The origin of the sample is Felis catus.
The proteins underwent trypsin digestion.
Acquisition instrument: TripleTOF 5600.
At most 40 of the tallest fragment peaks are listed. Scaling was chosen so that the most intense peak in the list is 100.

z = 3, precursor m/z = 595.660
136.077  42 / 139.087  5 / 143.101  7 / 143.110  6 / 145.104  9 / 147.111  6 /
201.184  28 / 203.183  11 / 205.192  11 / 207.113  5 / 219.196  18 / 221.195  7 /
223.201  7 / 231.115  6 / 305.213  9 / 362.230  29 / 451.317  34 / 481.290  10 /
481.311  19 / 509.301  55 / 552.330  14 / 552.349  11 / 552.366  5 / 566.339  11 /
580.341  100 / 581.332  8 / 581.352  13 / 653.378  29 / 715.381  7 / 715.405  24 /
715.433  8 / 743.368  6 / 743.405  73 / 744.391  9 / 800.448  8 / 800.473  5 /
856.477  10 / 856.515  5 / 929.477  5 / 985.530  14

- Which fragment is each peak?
  451.32: y1, 566.34: y2, 653.38: y3, 800.45: y4, 929.48: y5, 362.23: b1, 509.30: b2, 580.34: b3, 743.41: b4, 856.48: b5, 985.53: b6, 481.31: a2, 552.35: a3, 715.41: a4, 136.08: imm Y, 305.21: whole tag

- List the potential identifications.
    [iTRAQ8plex]-GFAYIEFSDK[iTRAQ8plex], probability 99%